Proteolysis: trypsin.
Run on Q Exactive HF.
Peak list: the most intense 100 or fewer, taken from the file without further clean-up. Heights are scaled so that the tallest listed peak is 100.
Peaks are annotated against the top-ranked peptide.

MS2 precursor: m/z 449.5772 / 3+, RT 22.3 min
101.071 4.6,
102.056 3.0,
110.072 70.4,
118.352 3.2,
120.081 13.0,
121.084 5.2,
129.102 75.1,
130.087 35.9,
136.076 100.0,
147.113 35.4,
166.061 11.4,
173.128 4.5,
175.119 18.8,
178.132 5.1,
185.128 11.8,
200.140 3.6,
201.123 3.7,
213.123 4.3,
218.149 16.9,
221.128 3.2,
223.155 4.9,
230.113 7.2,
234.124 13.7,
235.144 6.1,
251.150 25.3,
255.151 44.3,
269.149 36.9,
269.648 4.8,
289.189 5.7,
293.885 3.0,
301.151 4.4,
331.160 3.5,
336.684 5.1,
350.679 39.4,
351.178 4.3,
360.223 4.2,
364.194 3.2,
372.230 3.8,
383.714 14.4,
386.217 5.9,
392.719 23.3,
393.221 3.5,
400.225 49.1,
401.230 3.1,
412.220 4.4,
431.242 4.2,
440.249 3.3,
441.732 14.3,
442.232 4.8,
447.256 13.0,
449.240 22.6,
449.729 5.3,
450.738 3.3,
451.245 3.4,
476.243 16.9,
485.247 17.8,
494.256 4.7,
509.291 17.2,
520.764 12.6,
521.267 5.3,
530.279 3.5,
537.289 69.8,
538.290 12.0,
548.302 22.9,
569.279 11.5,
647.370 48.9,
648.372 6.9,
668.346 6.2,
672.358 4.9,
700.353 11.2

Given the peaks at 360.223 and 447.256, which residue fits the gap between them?
Peak-to-peak difference 87.033; matches serine (S), residue mass 87.032.

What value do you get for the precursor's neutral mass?
1345.710 Da; that is (m/z − 1.00728) times 3.

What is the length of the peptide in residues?
Number of residues: 13.

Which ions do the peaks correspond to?
147.113 = y(1) +K, 218.149 = y(2) +A, 289.189 = y(3) +A, 360.223 = y(4) +A, 447.256 = y(5) +S, 548.302 = y(6) +T, 647.370 = y(7) +V, 400.225 = b(4), 537.289 = b(5) +H, 269.149 = b(5)++, 700.353 = b(6) +Y, 350.679 = b(6)++, 494.256 = b(9)++ +VTS, 129.102 = y(1)-H2O, 130.087 = y(1)-NH3, 200.140 = y(2)-H2O, 201.123 = y(2)-NH3, 120.081 = b(2)-NH3++, 441.732 = b(8)-H2O++, 485.247 = b(9)-H2O++, 520.764 = b(10)-H2O++, 509.291 = a(5), 672.358 = a(6), 230.113 = int SAA, 301.151 = int SAAA, 331.160 = int TSAA, 110.072 = H immonium, 136.076 = Y immonium, 269.648 = b(5)++ iso1, 351.178 = b(6)++ iso1, 401.230 = b(4) iso1, 442.232 = b(8)-H2O++ iso1, 521.267 = b(10)-H2O++ iso1, 538.290 = b(5) iso1, 648.372 = y(7) iso1

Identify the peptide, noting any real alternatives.
RVSGHYVTSAAAK
Confidence: 0.99
Alternatives: n/a

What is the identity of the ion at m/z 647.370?
The signal at m/z 647.370 is annotated y(7): the last 7 residues (VTSAAAK), charge 1+.